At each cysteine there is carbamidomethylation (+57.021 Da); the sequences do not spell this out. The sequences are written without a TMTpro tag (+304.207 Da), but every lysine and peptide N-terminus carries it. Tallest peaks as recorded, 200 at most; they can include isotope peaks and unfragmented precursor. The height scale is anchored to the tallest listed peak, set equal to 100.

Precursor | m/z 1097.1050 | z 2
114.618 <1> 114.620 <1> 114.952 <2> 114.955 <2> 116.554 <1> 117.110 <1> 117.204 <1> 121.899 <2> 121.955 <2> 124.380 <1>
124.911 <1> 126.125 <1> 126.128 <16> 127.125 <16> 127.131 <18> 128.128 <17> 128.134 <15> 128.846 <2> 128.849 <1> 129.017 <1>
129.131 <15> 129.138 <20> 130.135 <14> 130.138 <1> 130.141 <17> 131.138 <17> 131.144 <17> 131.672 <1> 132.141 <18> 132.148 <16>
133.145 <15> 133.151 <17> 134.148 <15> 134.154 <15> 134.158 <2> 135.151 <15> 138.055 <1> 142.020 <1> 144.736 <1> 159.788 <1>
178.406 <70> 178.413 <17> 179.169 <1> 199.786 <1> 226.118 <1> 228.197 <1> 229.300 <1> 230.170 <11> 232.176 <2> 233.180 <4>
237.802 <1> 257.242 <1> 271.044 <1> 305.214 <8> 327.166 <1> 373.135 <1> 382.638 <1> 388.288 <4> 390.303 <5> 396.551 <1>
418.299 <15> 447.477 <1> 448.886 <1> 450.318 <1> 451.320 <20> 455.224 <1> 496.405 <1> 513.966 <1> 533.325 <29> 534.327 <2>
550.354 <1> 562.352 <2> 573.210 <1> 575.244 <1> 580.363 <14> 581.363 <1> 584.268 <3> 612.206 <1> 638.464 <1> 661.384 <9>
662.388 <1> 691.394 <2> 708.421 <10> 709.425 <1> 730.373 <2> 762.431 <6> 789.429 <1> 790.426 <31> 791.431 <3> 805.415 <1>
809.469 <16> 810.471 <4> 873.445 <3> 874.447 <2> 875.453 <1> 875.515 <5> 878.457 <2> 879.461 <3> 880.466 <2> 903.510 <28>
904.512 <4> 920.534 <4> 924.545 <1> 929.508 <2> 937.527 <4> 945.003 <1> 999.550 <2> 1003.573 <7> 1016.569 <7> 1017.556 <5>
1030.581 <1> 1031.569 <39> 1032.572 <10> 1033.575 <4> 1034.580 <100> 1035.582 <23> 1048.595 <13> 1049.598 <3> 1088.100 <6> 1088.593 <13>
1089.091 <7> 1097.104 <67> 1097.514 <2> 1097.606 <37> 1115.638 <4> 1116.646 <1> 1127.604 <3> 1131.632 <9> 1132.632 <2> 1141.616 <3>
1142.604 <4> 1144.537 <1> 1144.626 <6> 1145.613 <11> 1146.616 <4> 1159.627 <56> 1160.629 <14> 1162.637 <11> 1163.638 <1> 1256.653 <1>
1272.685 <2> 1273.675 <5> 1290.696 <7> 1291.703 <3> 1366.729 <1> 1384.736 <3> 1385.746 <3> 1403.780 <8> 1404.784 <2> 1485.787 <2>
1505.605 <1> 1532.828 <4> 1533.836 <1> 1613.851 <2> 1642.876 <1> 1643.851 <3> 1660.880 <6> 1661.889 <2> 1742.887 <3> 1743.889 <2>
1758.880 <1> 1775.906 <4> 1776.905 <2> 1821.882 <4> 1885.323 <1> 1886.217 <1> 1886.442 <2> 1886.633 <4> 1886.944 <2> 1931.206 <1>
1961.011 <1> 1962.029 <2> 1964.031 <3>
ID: LDQELQQPQTQEK
Probability: 99%
Monoisotopic mass: 2192.1934 Da; Error: +0.9 ppm; Explained intensity: 82%; Taxon: Homo sapiens; Stretches of unproven order: none
Peak annotations: 126.125 = reporter | 126.128 = reporter | 127.125 = reporter | 127.131 = reporter | 128.128 = reporter | 128.134 = reporter | 129.131 = reporter | 129.138 = reporter | 130.135 = reporter | 130.138 = reporter | 130.141 = reporter | 131.138 = reporter | 131.144 = reporter | 132.141 = reporter | 132.148 = reporter | 133.145 = reporter | 133.151 = reporter | 134.148 = reporter | 134.154 = reporter | 134.158 = reporter | 135.151 = reporter | 226.118 = internal QP | 305.214 = intact tag | 327.166 = internal PQT | 373.135 = internal DQE | 390.303 = a1 | 418.299 = b1 | 451.320 = y1 | 455.224 = internal QPQT | 533.325 = b2 | 534.327 = b2 M+1 | 562.352 = y2-H2O | 580.363 = y2 | 581.363 = y2 M+1 | 584.268 = internal PQTQE | 661.384 = b3 | 662.388 = b3 M+1 | 691.394 = y3-NH3 | 708.421 = y3 | 709.425 = y3 M+1 | 762.431 = a4 | 790.426 = b4 | 791.431 = b4 M+1 | 809.469 = y4 | 810.471 = y4 M+1 | 875.515 = a5 | 903.510 = b5 | 904.512 = b5 M+1 | 937.527 = y5 | 1003.573 = a6 | 1016.569 = y6-H2O | 1017.556 = y6-NH3 | 1031.569 = b6 | 1032.572 = b6 M+1 | 1033.575 = b6 M+2 | 1034.580 = y6 | 1035.582 = y6 M+1 | 1088.100 = precursor-H2O²⁺ | 1088.593 = precursor-NH3²⁺ | 1089.091 = precursor-NH3²⁺ M+1 | 1097.104 = precursor²⁺ | 1097.606 = precursor²⁺ M+1 | 1131.632 = a7 | 1132.632 = a7 M+1 | 1141.616 = b7-H2O | 1142.604 = b7-NH3 | 1144.626 = y7-H2O | 1145.613 = y7-NH3 | 1146.616 = y7-NH3 M+1 | 1159.627 = b7 | 1160.629 = b7 M+1 | 1162.637 = y7 | 1163.638 = y7 M+1 | 1272.685 = y8-H2O | 1273.675 = y8-NH3 | 1290.696 = y8 | 1291.703 = y8 M+1 | 1366.729 = b9-H2O | 1384.736 = b9 | 1385.746 = b9 M+1 | 1403.780 = y9 | 1404.784 = y9 M+1 | 1485.787 = b10 | 1532.828 = y10 | 1533.836 = y10 M+1 | 1613.851 = b11 | 1642.876 = y11-H2O | 1643.851 = y11-NH3 | 1660.880 = y11 | 1661.889 = y11 M+1 | 1742.887 = b12 | 1743.889 = b12 M+1 | 1758.880 = y12-NH3 | 1775.906 = y12 | 1776.905 = y12 M+1

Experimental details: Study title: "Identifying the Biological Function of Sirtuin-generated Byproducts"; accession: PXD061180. The sample originates from Homo sapiens. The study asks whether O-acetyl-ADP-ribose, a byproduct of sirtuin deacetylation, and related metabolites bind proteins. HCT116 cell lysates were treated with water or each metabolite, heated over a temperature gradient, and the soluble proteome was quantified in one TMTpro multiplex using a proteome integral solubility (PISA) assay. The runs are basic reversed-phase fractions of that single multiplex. Digestion: trypsin. Acquisition: HCD on Orbitrap Fusion Lumos.